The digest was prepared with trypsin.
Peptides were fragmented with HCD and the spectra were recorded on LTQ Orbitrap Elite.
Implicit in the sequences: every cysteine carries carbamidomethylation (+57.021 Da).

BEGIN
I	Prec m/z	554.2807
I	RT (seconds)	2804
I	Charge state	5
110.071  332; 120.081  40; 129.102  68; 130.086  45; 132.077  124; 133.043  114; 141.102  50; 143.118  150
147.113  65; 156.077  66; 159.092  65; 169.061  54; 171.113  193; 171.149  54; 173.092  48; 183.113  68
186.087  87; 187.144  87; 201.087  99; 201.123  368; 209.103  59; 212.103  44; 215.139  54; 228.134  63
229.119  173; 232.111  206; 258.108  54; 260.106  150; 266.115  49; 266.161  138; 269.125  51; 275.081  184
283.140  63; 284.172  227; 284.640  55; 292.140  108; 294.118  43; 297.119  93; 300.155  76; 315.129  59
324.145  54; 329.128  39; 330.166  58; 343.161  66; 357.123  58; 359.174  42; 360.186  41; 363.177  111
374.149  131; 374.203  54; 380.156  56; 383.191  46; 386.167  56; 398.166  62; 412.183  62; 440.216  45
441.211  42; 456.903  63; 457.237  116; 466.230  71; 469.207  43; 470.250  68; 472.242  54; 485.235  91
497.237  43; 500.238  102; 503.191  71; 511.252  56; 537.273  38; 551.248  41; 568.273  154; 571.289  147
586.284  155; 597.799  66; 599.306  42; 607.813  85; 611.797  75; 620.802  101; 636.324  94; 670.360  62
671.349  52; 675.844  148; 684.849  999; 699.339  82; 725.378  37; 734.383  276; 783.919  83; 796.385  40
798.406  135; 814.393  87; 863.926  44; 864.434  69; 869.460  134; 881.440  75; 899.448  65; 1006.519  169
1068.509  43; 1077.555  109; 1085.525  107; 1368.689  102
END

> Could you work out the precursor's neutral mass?
Neutral mass: 2766.367 Da; formula: (m/z − 1.00728) × 5.

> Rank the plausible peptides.
VAEGQTLDLNCVVPGHAHAQVTWHK
Match confidence: 0.99

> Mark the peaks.
110.071 → Imm-H
129.102 → y1-H2O
130.086 → y1-NH3
133.043 → Imm-C(cam)
143.118 → a2
147.113 → y1
159.092 → Imm-W
171.113 → b2
173.092 → internal AE-CO
183.113 → internal VT-H2O
186.087 → internal GQ
187.144 → internal TL-CO
201.087 → internal AE
201.123 → internal VT
209.103 → internal HA
215.139 → internal TL
228.134 → internal LN
229.119 → internal LD
232.111 → internal CV-CO
258.108 → internal AEG
260.106 → internal CV
266.161 → y2-H2O
275.081 → internal NC
284.172 → y2
292.140 → internal PGH
297.119 → internal EGQ-H2O
300.155 → b3
315.129 → internal EGQ
324.145 → internal WH
330.166 → internal TLD
343.161 → internal DLN
359.174 → internal CVV
363.177 → internal PGHA
374.149 → internal NCV
386.167 → internal AEGQ
456.903 → y12+++
457.237 → a5
470.250 → y3
485.235 → b5
500.238 → internal PGHAH
503.191 → internal DLNC
568.273 → b6-H2O
586.284 → b6
607.813 → y10++
636.324 → y11++
670.360 → y5
675.844 → y12-H2O++
684.849 → y12++
725.378 → y13-H2O++
734.383 → y13++
783.919 → y14++
796.385 → b8-H2O
814.393 → b8
863.926 → y15++
864.434 → y15++ isotope
869.460 → y7
881.440 → b17++
1006.519 → y8
1077.555 → y9
1368.689 → y12